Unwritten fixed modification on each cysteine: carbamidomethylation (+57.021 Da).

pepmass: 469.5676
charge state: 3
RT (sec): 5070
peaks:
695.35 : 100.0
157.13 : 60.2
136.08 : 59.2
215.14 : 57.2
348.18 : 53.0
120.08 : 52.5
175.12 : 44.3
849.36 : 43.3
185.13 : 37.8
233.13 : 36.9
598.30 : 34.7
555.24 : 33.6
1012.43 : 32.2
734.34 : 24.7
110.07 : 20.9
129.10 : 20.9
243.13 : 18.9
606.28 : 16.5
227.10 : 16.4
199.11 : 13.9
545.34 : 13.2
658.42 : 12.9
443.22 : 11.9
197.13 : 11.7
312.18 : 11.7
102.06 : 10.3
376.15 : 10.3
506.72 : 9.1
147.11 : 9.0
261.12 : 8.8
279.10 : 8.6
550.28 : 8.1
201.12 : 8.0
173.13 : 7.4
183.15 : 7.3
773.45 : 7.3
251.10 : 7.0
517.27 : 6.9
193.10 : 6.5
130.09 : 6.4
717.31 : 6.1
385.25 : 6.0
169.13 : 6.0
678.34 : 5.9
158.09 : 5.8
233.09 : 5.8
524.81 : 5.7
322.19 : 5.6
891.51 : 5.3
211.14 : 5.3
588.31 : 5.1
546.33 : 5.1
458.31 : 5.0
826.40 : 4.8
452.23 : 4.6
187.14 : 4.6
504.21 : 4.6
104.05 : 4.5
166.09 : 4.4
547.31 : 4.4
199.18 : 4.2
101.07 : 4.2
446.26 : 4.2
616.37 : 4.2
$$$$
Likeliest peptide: ALLPYDQYMHR
Confidence: 99%
Runners-up: n/a
Modified residues: none; Molecular formula: C64H95N17O17S; Monoisotopic mass: 1405.6813 Da; Error: -0.2 ppm; Intensity explained: 41%; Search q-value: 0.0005; Neutral mass: 1405.681 Da; Termini: one end was not made by the enzyme
Annotation: Q immonium at 101.07, M immonium at 104.05, H immonium at 110.07, Y immonium at 136.08, a2+ at 157.13, y1-NH3+ at 158.09, y1+ at 175.12, b2+ at 185.13, y2+ at 312.18, PYD internal at 376.15, y3+ at 443.22, PYDQ internal at 504.21, y7++ at 506.72, y8++ at 555.24, y4+ at 606.28, y5-NH3+ at 717.31, y5+ at 734.34, y6+ at 849.36, y7+ at 1012.43

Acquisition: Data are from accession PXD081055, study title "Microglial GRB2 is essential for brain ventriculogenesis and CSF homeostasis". Species sampled: Mus musculus. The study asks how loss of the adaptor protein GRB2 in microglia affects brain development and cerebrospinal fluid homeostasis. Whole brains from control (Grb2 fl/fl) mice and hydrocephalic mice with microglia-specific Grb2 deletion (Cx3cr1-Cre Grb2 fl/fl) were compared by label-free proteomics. Sample conditions: material: whole brain; genotype: wild type (Grb2 fl/fl control). Protease for the digest: trypsin. Spectra from Q Exactive Plus, fragmentation method HCD.